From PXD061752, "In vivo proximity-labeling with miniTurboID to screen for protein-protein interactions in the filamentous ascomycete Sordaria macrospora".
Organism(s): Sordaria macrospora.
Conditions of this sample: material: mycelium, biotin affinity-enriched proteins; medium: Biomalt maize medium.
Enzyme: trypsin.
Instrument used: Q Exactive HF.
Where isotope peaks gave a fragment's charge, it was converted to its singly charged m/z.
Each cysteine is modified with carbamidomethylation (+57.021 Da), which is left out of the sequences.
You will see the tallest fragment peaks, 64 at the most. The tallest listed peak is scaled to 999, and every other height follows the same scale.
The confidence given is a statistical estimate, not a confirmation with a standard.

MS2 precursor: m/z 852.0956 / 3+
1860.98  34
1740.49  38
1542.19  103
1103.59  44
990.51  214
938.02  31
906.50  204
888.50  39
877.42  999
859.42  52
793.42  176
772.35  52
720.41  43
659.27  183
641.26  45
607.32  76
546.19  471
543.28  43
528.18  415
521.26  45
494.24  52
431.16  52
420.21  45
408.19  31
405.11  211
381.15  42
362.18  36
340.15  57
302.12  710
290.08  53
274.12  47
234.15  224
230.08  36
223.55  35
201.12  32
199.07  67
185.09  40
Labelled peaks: y9 (877.42); b2 (302.12); b4 (546.19); b4-H2O (528.18); y2 (234.15); y10 (990.51); CED internal (405.11); b5 (659.27); CE internal (290.08); LDQH internal (494.24); b3 (431.16); b6 (772.35); y9-H2O (859.42); a2 (274.12); y4 (420.21); b5-H2O (641.26); y5 (521.26); y11 (1103.59); DQH internal (381.15); PS internal (185.09); LS internal (201.12)
Assignment: [+27.9949]-ICEDILSVLDQHLIPSATTGESK, probability 0.85
PTMs: formylation on the N-terminus
Elemental formula: C109H180N28O40S
Intensity explained: 79%
Cleavages seen: 11 of 22
Protein match: 14-3-3 domain-containing protein (SMACR_00625, A0A8S8ZRF9)
Position in protein: 95-117
Precursor neutral mass: 2553.265 Da
Stretches of unproven order: I1-C2, S7-H12, P15-T18, G20-E21, S22-K23